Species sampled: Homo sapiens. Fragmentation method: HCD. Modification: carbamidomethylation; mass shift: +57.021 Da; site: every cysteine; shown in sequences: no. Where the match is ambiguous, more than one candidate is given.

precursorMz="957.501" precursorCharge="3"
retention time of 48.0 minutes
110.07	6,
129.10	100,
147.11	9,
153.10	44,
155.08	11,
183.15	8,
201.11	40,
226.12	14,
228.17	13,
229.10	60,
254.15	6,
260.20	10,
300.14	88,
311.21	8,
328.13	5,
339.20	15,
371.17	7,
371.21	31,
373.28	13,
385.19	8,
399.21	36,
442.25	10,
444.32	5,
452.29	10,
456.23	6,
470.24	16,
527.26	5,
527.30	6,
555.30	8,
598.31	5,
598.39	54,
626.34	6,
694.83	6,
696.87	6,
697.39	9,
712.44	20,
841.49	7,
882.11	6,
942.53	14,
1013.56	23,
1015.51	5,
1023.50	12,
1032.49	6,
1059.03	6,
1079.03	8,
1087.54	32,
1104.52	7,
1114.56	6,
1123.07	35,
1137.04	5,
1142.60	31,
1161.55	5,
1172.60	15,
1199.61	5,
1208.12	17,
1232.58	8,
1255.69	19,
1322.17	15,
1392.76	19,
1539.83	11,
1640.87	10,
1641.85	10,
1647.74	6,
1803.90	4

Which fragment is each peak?
y1 147.11, y2 260.20, y3 373.28, y4 444.32, y6 598.39, y7 712.44, y8 841.49, y9 942.53, y10 1013.56, y11 1142.60, y12 1255.69, y13 1392.76, y13²⁺ 696.87, y14 1539.83, y15 1640.87, y19²⁺ 1059.03, y20²⁺ 1087.54, y21²⁺ 1123.07, y22²⁺ 1172.60, y23²⁺ 1208.12, y25²⁺ 1322.17, b2 228.17, b5 527.30, b19²⁺ 1015.51, b21²⁺ 1137.04, y1-H2O 129.10, y20-NH3²⁺ 1079.03, y21-NH3²⁺ 1114.56, y23-NH3²⁺ 1199.61, int PG 155.08, int PM-CO 201.11, int PGA 226.12, int PM 229.10, int PMA 300.14, int PGAL 339.20, int PMAV 399.21, int PGALI 452.29, int PMAVA 470.24, int FHLE 527.26, immonium H 110.07

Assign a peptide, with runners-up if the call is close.
VKPMAVAGANQYTFHLEATENPGALIK
ID confidence: 99%
Could also be: none found